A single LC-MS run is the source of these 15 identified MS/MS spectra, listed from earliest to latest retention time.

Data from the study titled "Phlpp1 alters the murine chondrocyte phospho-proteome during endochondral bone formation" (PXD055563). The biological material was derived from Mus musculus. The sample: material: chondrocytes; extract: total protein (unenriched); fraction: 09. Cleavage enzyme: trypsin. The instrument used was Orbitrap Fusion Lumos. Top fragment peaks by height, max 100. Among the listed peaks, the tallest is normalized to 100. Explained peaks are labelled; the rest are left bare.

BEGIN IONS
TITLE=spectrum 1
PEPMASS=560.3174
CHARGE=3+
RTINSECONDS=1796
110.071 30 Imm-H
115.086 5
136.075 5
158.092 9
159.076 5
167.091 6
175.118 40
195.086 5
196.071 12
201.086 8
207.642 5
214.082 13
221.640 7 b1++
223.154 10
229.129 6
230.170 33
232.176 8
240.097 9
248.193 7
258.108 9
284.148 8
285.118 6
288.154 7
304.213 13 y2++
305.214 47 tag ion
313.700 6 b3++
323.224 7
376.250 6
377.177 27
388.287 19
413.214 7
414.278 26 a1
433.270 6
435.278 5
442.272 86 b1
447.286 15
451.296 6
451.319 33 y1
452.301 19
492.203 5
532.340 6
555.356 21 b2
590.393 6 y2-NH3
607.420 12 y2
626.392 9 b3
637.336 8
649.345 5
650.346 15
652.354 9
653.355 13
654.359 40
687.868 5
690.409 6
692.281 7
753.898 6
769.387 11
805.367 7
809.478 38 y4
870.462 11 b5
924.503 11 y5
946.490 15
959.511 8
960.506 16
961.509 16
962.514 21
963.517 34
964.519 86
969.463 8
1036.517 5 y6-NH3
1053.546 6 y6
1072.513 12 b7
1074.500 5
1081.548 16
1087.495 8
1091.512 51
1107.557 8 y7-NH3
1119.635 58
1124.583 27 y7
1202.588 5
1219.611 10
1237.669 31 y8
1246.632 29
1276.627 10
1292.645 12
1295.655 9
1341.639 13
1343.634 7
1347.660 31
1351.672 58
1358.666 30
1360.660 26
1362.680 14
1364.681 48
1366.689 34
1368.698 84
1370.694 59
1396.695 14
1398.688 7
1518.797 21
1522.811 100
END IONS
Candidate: (tmtpro)-HIAEDSDRK(tmtpro), probability 99%
Modified residues: a TMTpro tag on the N-terminus and a TMTpro tag on K9; Formula: C59[13C]14H121N17[15N]4O23; Precursor error: +0.5 ppm; Cleavages seen: 7 of 8; Observed mass: 1677.930 Da

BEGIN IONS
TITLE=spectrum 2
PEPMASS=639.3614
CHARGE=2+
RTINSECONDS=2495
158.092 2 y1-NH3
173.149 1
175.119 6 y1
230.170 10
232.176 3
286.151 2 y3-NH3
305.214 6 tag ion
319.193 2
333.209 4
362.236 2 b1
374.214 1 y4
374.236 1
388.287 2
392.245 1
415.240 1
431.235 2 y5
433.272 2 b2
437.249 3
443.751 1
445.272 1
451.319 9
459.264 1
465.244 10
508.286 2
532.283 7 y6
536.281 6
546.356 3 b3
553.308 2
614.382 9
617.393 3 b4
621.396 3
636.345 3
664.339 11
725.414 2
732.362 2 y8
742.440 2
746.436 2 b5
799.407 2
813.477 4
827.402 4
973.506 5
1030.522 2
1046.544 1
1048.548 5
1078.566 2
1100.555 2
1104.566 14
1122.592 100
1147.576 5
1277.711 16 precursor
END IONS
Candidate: (tmtpro)-GALAETGAGAR, probability 90%
Modified residues: a TMTpro tag on the N-terminus; Formula: C47[13C]7H93N15[15N]2O18; Precursor error: +1.8 ppm; Cleavages seen: 8 of 10; Observed mass: 1276.708 Da

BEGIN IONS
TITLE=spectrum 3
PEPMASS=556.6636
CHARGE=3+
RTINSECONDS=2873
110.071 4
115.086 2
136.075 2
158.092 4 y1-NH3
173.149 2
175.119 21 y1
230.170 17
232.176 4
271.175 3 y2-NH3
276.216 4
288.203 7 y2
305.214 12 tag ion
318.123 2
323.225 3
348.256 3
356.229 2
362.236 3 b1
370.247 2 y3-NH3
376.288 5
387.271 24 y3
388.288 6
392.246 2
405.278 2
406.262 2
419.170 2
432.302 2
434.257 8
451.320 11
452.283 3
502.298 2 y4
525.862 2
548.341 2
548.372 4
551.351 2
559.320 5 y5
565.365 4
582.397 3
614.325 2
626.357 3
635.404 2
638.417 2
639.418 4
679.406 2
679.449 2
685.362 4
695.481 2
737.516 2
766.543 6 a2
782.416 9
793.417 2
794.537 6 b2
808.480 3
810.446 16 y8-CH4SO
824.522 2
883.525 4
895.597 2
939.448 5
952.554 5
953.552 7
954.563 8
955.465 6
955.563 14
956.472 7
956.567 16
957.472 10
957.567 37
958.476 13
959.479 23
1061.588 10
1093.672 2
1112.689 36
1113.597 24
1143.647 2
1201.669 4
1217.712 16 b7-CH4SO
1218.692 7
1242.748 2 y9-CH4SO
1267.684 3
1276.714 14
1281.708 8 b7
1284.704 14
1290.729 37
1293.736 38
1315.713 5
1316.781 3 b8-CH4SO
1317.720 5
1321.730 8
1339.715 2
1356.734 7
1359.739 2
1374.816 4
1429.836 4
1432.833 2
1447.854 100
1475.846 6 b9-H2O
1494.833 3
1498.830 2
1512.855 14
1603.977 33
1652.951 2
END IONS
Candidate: (tmtpro)-GK(tmtpro)PAM(ox)GDVLR, probability 90%
Modified residues: a TMTpro tag on the N-terminus, a TMTpro tag on K2 and oxidation on M5; Formula: C60[13C]14H128N16[15N]4O20S; Precursor error: +0.2 ppm; Cleavages seen: 7 of 9; Observed mass: 1666.969 Da

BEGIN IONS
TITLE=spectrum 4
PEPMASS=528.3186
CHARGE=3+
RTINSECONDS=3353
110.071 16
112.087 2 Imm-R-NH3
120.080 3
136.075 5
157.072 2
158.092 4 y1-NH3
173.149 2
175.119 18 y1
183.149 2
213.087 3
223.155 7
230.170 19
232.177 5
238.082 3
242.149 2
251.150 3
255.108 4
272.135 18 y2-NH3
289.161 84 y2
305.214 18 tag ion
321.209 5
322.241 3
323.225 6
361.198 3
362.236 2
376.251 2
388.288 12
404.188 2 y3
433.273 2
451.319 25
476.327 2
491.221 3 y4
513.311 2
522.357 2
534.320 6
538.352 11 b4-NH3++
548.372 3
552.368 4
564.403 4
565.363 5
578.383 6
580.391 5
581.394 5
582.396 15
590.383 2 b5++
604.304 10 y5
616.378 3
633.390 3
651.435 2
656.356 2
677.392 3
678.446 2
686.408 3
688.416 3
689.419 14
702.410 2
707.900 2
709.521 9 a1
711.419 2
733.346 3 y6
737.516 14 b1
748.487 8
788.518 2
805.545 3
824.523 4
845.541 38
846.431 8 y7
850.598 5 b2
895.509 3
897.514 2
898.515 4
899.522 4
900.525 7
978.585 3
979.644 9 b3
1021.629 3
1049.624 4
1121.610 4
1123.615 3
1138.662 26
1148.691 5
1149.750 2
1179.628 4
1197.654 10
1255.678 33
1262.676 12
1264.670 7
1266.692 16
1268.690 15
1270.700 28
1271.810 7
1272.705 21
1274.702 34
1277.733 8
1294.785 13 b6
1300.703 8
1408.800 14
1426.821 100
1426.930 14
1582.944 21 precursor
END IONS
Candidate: (tmtpro)-K(tmtpro)LELSDNR, probability 99%
Modified residues: a TMTpro tag on the N-terminus and a TMTpro tag on K1; Formula: C56[13C]14H121N15[15N]4O21; Precursor error: +0.3 ppm; Cleavages seen: 7 of 7; Observed mass: 1581.934 Da

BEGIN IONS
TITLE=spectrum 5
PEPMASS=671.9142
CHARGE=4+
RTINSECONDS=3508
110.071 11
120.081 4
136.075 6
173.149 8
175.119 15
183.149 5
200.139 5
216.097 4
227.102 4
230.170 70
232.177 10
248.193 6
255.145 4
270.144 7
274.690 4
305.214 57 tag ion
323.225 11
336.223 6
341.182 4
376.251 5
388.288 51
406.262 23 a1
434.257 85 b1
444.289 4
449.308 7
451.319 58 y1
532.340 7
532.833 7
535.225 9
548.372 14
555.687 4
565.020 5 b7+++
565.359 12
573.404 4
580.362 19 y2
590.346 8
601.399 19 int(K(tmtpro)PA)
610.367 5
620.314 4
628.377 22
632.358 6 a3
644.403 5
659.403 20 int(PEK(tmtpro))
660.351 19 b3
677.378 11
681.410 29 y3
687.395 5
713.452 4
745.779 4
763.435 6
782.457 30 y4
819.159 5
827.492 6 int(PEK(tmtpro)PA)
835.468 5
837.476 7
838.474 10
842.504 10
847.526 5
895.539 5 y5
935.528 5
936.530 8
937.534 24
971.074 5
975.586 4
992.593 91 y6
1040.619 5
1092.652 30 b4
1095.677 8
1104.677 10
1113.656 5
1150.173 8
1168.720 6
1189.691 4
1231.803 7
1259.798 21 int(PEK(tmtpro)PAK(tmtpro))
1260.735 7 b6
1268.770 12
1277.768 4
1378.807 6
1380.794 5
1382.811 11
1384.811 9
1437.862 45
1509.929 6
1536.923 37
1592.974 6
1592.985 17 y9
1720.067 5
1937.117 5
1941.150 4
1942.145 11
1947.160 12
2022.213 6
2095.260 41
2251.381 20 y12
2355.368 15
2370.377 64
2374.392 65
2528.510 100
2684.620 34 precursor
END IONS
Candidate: (tmtpro)-EPEK(tmtpro)PAK(tmtpro)PLTTEK(tmtpro), probability 99%
Modified residues: a TMTpro tag on the N-terminus, a TMTpro tag on K4, a TMTpro tag on K7 and a TMTpro tag on K13; Formula: C97[13C]28H210N20[15N]8O34; Precursor error: +0.4 ppm; Cleavages seen: 10 of 12; Observed mass: 2683.628 Da

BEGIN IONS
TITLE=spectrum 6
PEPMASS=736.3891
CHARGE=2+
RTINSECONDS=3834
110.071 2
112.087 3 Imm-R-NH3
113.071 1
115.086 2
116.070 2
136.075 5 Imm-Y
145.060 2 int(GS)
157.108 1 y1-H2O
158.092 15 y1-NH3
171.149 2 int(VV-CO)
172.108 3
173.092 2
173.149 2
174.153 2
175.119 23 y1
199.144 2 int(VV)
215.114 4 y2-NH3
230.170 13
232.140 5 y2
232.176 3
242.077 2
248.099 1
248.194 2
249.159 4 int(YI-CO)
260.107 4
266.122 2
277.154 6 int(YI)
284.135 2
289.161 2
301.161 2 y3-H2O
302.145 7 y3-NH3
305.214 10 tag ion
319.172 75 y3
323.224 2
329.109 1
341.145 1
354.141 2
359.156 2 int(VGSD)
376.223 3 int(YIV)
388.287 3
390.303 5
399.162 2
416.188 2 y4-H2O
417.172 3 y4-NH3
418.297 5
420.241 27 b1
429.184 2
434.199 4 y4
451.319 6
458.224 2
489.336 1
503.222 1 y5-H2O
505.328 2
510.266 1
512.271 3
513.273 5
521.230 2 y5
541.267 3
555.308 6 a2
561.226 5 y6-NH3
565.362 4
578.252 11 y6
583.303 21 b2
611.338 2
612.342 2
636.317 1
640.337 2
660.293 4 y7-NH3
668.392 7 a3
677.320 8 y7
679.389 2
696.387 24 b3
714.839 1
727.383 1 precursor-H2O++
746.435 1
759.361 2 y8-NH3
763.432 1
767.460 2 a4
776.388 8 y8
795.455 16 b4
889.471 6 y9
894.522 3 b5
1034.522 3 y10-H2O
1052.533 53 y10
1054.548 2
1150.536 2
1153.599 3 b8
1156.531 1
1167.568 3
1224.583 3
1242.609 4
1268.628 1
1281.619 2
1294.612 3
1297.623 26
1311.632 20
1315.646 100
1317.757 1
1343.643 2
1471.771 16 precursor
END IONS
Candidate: (tmtpro)-DYIVVGSDSGR, probability 99%
Modified residues: a TMTpro tag on the N-terminus; Formula: C57[13C]7H103N15[15N]2O22; Precursor error: -0.2 ppm; Cleavages seen: 10 of 10; Observed mass: 1470.764 Da

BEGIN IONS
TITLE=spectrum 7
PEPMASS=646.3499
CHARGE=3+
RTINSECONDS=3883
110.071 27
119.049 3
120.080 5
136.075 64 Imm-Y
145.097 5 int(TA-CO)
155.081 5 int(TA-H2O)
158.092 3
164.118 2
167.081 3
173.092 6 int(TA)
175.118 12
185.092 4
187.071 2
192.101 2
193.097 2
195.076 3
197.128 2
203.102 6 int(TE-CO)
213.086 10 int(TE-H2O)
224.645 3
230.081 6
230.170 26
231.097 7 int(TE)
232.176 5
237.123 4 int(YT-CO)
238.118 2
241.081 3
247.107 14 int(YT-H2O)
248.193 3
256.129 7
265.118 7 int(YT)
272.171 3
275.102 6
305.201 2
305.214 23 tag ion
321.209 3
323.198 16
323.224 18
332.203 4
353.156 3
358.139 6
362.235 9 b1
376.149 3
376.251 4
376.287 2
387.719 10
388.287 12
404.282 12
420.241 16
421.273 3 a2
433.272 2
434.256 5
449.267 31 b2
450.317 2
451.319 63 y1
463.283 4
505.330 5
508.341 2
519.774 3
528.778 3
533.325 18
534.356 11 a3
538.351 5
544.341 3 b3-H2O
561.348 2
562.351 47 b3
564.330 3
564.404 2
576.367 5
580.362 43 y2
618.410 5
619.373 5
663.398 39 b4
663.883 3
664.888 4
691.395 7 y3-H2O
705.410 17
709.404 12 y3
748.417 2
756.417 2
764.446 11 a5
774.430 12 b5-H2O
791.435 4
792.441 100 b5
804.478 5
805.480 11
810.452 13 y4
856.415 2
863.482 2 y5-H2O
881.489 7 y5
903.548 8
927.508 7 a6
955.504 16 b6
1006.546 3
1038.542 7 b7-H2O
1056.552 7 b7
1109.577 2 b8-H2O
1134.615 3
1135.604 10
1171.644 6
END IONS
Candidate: (tmtpro)-GSITEYTATEEK(tmtpro), probability 99%
Modified residues: a TMTpro tag on the N-terminus and a TMTpro tag on K12; Formula: C72[13C]14H139N15[15N]4O30; Precursor error: -0.4 ppm; Cleavages seen: 11 of 11; Observed mass: 1936.028 Da

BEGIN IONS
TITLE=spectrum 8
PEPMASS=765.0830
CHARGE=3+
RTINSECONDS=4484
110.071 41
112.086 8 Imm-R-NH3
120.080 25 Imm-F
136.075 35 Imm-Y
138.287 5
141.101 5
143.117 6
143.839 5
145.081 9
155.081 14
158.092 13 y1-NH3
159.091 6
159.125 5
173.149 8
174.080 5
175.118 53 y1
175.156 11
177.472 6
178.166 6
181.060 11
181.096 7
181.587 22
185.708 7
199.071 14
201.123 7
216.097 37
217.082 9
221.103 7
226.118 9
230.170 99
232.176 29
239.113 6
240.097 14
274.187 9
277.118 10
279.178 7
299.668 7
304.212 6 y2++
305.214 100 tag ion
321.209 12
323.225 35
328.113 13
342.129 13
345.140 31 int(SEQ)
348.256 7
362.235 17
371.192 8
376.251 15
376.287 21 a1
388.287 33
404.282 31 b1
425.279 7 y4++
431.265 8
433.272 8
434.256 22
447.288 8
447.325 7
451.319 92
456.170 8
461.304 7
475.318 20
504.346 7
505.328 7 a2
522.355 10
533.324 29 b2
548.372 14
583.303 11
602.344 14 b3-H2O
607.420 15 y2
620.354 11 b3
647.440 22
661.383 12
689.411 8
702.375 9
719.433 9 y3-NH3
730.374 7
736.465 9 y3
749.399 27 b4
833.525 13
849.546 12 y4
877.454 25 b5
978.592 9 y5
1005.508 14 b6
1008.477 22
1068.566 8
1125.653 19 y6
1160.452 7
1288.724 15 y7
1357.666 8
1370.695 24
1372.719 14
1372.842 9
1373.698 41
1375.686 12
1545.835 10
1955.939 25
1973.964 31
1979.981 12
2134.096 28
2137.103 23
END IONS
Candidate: (tmtpro)-VESEQQYFEIEK(tmtpro)R, probability 99%
Modified residues: a TMTpro tag on the N-terminus and a TMTpro tag on K12; Formula: C90[13C]14H163N21[15N]4O32; Precursor error: +1.1 ppm; Cleavages seen: 12 of 12; Observed mass: 2292.227 Da

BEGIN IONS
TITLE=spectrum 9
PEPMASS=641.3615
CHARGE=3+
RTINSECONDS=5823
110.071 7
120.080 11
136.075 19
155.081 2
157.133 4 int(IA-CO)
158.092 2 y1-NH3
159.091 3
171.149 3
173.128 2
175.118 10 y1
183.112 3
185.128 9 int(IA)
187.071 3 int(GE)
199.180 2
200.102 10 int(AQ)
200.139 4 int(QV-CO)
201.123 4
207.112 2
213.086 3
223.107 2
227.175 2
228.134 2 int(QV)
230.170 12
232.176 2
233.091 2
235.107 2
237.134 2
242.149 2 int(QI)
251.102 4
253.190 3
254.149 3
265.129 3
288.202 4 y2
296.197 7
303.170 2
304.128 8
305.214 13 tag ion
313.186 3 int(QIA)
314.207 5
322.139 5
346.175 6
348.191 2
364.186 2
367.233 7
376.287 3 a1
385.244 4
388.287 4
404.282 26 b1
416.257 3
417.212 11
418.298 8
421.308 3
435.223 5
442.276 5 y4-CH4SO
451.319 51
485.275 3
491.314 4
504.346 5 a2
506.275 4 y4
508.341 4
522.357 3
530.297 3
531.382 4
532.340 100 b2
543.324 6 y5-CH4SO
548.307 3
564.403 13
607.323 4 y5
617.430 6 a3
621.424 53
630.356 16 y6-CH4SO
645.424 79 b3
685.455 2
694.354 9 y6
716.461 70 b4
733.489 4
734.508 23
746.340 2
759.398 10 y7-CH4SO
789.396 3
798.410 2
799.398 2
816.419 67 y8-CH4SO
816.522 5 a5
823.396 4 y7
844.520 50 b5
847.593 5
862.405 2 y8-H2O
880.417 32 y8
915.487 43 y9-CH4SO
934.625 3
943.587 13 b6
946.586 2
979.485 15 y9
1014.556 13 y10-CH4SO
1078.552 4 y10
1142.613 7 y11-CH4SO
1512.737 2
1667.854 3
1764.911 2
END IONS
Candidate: (tmtpro)-VQIAQVVGESTAM(ox)LR, probability 99%
Modified residues: a TMTpro tag on the N-terminus and oxidation on M13; Formula: C76[13C]7H145N21[15N]2O26S; Precursor error: -0.0 ppm; Cleavages seen: 13 of 14; Observed mass: 1921.063 Da

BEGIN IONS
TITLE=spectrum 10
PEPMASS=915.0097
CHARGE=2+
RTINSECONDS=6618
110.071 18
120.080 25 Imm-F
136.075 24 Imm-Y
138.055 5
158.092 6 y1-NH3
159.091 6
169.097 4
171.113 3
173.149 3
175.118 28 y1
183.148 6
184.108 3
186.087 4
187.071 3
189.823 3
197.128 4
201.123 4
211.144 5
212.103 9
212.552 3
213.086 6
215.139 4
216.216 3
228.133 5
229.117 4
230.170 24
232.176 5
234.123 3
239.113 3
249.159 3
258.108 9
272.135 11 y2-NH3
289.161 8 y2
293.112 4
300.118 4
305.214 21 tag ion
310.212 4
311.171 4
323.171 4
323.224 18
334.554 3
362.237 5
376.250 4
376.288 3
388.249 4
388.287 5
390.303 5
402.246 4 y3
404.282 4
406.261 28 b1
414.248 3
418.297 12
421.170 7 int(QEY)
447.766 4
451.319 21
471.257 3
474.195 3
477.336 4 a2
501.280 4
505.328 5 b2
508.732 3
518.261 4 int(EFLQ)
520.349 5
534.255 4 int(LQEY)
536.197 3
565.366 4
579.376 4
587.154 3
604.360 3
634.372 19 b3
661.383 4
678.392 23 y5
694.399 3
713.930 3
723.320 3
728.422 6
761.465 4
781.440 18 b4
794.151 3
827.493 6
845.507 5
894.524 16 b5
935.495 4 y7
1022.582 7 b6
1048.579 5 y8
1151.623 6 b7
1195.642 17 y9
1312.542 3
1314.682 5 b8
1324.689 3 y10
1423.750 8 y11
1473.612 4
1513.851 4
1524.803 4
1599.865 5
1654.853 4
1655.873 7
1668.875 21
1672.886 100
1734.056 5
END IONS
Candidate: (tmtpro)-TVEFLQEYIINR, probability 99%
Modified residues: a TMTpro tag on the N-terminus; Formula: C78[13C]7H134N18[15N]2O24; Precursor error: -0.4 ppm; Cleavages seen: 11 of 11; Observed mass: 1828.005 Da

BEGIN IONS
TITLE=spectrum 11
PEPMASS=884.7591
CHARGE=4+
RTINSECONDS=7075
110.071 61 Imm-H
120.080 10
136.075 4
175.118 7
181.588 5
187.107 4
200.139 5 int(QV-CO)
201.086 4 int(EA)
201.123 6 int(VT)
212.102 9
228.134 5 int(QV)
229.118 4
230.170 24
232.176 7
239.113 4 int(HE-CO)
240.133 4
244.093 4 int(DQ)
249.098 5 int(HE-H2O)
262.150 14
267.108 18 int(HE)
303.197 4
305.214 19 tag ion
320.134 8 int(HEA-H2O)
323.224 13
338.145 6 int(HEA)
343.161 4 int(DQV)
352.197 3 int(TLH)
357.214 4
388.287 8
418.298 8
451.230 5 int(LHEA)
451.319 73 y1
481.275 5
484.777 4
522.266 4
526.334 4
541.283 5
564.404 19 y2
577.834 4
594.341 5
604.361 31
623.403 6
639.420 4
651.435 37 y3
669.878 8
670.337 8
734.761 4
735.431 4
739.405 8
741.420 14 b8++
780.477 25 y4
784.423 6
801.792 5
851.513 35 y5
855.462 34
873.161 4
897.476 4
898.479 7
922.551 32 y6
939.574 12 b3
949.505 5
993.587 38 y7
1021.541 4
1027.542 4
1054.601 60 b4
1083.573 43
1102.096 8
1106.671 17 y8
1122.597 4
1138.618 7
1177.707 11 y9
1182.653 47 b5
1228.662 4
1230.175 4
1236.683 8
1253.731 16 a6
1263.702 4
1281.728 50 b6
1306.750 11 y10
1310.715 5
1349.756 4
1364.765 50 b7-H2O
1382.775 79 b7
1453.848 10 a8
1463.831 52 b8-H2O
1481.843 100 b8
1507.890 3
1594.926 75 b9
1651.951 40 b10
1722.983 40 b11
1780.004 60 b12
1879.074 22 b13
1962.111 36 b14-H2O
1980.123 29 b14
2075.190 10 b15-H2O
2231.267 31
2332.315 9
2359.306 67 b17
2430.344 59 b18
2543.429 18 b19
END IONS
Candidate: (tmtpro)-SK(tmtpro)DDQVTVIGAGVTLHEALAAAESLK(tmtpro), probability 99%
Modified residues: a TMTpro tag on the N-terminus, a TMTpro tag on K2 and a TMTpro tag on K26; Formula: C137[13C]21H266N34[15N]6O49; Precursor error: -0.2 ppm; Cleavages seen: 22 of 25; Observed mass: 3535.007 Da

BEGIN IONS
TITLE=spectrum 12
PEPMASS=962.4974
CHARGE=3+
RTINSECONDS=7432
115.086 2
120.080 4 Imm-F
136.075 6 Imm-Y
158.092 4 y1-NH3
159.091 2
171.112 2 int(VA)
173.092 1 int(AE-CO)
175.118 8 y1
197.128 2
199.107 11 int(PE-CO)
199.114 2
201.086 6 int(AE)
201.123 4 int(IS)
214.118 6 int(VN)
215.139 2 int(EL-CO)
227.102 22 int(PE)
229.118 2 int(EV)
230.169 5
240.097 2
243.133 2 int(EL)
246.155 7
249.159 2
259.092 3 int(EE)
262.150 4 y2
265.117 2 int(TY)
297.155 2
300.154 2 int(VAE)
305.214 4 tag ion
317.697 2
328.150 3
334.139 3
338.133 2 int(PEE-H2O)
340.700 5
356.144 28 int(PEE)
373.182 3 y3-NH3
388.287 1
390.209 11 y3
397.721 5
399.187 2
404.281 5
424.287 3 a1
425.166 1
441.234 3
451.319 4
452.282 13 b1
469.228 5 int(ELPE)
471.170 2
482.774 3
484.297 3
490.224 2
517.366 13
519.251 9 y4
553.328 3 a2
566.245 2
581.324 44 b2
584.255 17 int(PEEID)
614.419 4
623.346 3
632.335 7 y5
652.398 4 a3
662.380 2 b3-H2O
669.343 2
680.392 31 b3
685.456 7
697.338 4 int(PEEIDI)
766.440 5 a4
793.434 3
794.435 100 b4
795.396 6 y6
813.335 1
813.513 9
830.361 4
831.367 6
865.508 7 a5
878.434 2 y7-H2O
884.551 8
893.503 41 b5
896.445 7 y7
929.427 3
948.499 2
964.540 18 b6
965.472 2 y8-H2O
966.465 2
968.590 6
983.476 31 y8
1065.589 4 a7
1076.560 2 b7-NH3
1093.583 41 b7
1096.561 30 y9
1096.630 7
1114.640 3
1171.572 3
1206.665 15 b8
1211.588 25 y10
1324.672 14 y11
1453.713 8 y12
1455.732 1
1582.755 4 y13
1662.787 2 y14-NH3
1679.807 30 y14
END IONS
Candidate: (tmtpro)-FEVNVAELPEEIDISTYIEQSR, probability 99%
Modified residues: a TMTpro tag on the N-terminus; Formula: C122[13C]7H202N28[15N]2O44; Precursor error: +1.3 ppm; Cleavages seen: 21 of 21; Observed mass: 2884.470 Da

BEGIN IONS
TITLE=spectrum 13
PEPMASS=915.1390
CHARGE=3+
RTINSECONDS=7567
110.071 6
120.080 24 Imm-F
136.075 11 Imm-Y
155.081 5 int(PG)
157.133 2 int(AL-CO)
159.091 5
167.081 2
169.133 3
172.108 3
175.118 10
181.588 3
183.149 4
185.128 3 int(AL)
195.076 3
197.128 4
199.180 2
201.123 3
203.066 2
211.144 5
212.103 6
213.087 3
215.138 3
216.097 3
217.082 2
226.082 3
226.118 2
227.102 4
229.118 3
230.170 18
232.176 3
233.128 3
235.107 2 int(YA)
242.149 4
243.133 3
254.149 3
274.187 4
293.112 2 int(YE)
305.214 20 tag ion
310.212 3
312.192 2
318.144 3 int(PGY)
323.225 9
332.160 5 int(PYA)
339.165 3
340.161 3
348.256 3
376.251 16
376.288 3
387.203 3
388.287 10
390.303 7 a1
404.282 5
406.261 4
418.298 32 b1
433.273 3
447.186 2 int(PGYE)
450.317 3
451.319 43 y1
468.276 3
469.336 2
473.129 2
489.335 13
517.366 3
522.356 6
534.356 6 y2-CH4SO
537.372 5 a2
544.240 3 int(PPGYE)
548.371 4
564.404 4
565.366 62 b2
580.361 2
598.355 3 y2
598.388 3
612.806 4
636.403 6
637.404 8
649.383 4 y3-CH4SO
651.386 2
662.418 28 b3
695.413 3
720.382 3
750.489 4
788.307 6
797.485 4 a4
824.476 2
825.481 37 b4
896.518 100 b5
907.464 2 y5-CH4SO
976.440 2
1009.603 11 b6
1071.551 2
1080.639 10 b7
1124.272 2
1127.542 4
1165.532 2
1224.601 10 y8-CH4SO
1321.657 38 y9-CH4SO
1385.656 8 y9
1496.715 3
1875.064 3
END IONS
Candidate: (tmtpro)-LFPYALAFMPPGYEEDM(ox)K(tmtpro), probability 98%
Modified residues: a TMTpro tag on the N-terminus, oxidation on M17 and a TMTpro tag on K18; Formula: C117[13C]14H193N21[15N]4O34S2; Precursor error: +0.6 ppm; Cleavages seen: 10 of 17; Observed mass: 2742.395 Da

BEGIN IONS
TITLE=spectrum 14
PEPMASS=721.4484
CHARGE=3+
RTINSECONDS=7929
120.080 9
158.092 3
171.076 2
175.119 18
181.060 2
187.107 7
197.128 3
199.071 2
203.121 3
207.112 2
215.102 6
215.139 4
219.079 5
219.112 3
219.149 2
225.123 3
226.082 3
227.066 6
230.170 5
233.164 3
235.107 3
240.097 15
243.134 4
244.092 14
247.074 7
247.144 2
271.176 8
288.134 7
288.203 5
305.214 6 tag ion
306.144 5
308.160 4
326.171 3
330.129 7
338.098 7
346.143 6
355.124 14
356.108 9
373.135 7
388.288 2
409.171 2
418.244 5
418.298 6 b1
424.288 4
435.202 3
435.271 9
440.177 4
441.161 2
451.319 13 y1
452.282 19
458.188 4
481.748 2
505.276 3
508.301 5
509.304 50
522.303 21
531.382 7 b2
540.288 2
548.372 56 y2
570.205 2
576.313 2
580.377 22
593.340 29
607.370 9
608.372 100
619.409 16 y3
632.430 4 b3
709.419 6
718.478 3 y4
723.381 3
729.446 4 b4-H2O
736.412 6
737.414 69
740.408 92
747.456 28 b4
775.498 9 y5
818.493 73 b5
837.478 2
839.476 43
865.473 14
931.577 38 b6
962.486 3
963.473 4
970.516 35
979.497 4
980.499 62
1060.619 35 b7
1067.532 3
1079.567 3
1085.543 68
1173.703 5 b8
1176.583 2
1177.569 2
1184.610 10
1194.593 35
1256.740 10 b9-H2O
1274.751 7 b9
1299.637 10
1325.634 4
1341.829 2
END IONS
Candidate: (tmtpro)-LLTDALELTLGVAPK(tmtpro), probability 99%
Modified residues: a TMTpro tag on the N-terminus and a TMTpro tag on K15; Formula: C87[13C]14H174N18[15N]4O28; Precursor error: +0.7 ppm; Cleavages seen: 14 of 14; Observed mass: 2161.323 Da
Likely also present: (tmtpro)-FGVEQDVDMVFASFIR, 3+, precursor 722.04. Ions: 175.119 y1; 288.203 y2; 435.271 y3; 509.304 b2; 522.303 y4; 593.340 y5; 608.372 b3; 737.414 b4; 740.408 y6; 839.476 y7; 865.473 b5; 970.516 y8; 980.499 b6; 1079.567 b7; 1085.543 y9; 1184.610 y10; 1194.593 b8; 1299.637 y11; 1325.634 b9

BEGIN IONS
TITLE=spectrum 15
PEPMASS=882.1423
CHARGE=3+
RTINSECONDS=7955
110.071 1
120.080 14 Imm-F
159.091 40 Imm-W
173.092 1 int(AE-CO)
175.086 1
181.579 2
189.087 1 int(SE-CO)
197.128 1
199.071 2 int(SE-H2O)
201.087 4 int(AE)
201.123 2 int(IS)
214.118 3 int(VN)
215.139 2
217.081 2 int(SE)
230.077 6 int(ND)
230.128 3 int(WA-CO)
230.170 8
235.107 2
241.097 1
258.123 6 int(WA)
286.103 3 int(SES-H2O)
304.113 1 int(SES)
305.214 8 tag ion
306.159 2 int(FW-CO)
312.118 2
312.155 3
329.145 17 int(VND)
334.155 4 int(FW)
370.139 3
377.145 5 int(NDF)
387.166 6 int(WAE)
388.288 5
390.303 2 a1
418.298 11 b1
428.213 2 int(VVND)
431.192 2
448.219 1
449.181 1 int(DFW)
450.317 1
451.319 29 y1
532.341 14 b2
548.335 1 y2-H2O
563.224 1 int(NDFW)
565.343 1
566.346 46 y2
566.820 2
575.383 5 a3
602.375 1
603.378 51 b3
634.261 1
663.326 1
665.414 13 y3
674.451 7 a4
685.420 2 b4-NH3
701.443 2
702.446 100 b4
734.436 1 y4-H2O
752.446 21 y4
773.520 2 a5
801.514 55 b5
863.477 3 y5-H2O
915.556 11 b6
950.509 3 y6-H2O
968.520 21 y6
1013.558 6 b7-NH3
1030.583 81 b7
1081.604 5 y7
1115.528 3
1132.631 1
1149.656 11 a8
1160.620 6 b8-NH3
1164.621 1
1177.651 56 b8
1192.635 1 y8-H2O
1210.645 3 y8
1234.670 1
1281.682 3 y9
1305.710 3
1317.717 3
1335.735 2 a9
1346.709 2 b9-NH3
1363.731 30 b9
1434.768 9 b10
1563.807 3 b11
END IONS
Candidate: (tmtpro)-LNAVVNDFWAEISESVDK(tmtpro), probability 99%
Modified residues: a TMTpro tag on the N-terminus and a TMTpro tag on K18; Formula: C107[13C]14H188N24[15N]4O37; Precursor error: +0.4 ppm; Cleavages seen: 16 of 17; Observed mass: 2643.405 Da